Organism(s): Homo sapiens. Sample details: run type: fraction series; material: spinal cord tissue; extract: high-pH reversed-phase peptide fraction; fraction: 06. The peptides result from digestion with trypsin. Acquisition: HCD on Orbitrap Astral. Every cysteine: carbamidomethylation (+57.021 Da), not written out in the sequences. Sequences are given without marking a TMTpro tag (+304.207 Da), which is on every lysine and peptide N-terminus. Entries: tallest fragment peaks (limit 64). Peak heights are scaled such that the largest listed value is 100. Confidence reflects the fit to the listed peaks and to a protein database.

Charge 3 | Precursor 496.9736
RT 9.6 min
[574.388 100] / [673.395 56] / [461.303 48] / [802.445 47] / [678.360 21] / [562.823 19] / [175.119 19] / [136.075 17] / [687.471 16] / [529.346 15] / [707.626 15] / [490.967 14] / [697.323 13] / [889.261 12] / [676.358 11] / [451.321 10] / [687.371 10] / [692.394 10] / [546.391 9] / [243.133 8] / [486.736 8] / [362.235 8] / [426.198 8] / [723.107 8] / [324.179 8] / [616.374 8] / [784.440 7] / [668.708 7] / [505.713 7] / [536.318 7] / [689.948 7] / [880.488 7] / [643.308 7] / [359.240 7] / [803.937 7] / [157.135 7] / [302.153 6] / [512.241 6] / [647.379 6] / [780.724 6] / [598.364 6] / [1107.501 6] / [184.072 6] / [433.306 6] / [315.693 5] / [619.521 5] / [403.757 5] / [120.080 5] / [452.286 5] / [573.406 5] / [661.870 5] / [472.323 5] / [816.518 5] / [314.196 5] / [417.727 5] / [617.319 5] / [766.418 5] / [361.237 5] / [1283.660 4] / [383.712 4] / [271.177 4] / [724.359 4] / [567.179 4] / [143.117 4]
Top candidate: GVLLEGSGLALR [near certain]
PTMs: only the fixed ones; Molecular formula: C60[13C]7H118N16[15N]2O19; Monoisotopic mass: 1487.8996 Da; Share of listed intensity explained: 52%; Bond coverage: 10 of 11; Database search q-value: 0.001; From protein: Thioredoxin-dependent peroxide reductase, mitochondrial (PRDX3, P30048); Protein positions: 173-184; Taxon: Homo sapiens; Measured neutral mass: 1487.899 Da; Cleavage: one end was not made by the enzyme
Labelled peaks: 175.119: y1, 243.133: internal-LE, 271.177: y2-NH3, 359.240: y3, 362.235: b1, 433.306: a2, 461.303: b2, 472.323: y4, 490.967: precursor-H2O+++, 529.346: y5, 546.391: a3, 574.388: b3, 598.364: y6-H2O, 616.374: y6, 673.395: y7, 687.471: b4, 802.445: y8, 816.518: b5